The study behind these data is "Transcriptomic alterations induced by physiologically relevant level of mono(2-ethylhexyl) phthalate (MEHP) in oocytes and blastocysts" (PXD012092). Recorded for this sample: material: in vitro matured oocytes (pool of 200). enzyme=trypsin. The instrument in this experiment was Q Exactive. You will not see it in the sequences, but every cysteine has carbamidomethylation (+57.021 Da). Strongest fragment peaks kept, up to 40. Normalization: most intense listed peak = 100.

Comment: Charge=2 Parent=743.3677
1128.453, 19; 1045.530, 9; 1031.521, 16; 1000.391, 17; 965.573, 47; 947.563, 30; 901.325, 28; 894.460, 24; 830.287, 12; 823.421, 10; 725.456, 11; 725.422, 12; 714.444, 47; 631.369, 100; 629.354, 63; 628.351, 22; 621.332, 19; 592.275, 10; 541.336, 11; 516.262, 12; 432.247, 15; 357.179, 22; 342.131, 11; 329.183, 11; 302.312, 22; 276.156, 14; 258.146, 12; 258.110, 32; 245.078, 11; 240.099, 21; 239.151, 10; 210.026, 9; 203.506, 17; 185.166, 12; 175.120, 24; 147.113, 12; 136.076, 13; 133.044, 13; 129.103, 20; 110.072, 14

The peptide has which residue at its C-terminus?
Lysine [K].

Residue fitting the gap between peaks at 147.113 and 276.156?
Spacing 129.043 -> glutamate (E), residue mass 129.043.

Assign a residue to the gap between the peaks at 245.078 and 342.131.
The difference is 97.053, which corresponds to proline (P), residue mass 97.053.

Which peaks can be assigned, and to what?
imm H 110.072, y1-H2O+ 129.103, imm Y 136.076, y1+ 147.113, b2+ 245.078, y2-H2O+ 258.146, y2+ 276.156, b3+ 342.131, y4+ 432.247, y9++ 516.262, b5+ 592.275, y11++ 621.332, y7+ 823.421, y8+ 894.460, y9+ 1031.521

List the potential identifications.
DEPLHALYDGVEK [almost certain]

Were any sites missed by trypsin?
None.

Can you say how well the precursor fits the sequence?
Taking 743.3646 as the calculated m/z, the error equals +4.1 ppm.